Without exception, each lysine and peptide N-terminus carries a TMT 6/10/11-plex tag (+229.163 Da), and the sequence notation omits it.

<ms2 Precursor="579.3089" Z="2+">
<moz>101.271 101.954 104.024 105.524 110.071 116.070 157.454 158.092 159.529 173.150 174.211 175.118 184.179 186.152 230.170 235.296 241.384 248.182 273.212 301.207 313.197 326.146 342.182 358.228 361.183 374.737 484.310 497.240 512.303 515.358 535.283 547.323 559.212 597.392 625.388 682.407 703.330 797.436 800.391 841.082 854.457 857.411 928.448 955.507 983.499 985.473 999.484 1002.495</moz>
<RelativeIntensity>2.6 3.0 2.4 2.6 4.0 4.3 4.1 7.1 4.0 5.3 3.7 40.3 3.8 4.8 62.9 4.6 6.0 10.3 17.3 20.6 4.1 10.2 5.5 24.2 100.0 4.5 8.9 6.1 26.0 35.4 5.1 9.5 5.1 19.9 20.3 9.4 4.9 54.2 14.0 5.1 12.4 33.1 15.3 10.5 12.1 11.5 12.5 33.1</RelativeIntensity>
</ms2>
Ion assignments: 175.118 is y1; 361.183 is y3; 703.330 is y7; 800.391 is y8; 857.411 is y9; 301.207 is b1; 358.228 is b2; 512.303 is b4; 625.388 is b5; 682.407 is b6; 797.436 is b7; 854.457 is b8; 983.499 is b9; 158.092 is y1-NH3; 273.212 is a1; 484.310 is a4; 597.392 is a5; 955.507 is a9; 230.170 is whole tag
Suggested sequence: AGPGLGDGER, very strong
Mods: only the fixed ones
Monoisotopic mass: 1156.6039 Da
Matched intensity: 69%
Bonds covered: 9 of 9
Protein match: Serrate RNA effector molecule homolog (SRRT, A0A8C0P6D2)
Location: 302-311
Order not shown by the fragments: none

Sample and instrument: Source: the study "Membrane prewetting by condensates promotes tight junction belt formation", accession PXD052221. The sample derives from Canis lupus familiaris. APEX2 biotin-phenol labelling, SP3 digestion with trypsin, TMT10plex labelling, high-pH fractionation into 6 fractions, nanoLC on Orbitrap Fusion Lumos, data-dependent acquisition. Recorded for this sample: strain: MDCK-II. The protein sample was treated with trypsin for digestion. The spectra were recorded on Orbitrap Fusion Lumos.